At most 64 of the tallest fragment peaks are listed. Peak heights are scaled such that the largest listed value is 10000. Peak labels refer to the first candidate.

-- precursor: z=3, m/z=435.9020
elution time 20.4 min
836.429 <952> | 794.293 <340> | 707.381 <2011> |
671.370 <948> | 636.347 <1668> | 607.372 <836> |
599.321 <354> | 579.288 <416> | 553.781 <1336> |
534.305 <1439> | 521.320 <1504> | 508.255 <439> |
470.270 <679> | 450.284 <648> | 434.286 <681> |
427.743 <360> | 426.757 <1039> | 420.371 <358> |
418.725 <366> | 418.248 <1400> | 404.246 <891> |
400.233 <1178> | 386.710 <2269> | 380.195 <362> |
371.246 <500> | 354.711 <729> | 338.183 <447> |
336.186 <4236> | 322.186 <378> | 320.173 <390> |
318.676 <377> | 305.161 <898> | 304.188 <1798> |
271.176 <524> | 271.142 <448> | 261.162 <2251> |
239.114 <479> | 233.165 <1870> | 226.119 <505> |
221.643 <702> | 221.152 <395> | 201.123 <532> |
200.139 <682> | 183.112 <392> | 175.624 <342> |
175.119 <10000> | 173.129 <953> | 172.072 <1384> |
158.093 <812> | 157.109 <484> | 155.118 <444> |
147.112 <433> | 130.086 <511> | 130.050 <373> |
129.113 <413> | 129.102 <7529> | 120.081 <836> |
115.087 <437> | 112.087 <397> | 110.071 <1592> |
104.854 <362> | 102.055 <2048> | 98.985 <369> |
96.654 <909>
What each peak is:
y1 +K 147.112
y3 +FR 450.284
y4 +A 521.320
y4++ 261.162
y5 +D 636.347
y5++ 318.676
y6 +A 707.381
y7 +E 836.429
y10++ +GNV 553.781
b2 +AK 200.139
b5 +GNV 470.270
b6 +E 599.321
y1-H2O 129.102
y1-NH3 130.086
b2-NH3 183.112
internal-GNV 271.142
imm E 102.055
imm R-NH3 112.087
imm F 120.081
imm R 129.113
Top candidate: AKGNVEADAFRK
Confidence: firm, 99%
Close rivals: none close
Modified residues: none | Elemental formula: C56H92N18O18 | Matched intensity: 36% | Bond coverage: 7 of 11 | Protein: F-box only protein 22 (FBXO22, Q8NEZ5) | Protein positions: 336-347 | Residues the ladder does not order: A1-K2, G3-V5, F10-R11

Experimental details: The sample originates from Homo sapiens. Sample details: strain: HEK293; material: cell lysate; extract: GFP-Trap affinity pull-down. Proteins were proteolysed with trypsin. How were the spectra acquired? On Q Exactive HF-X, using HCD.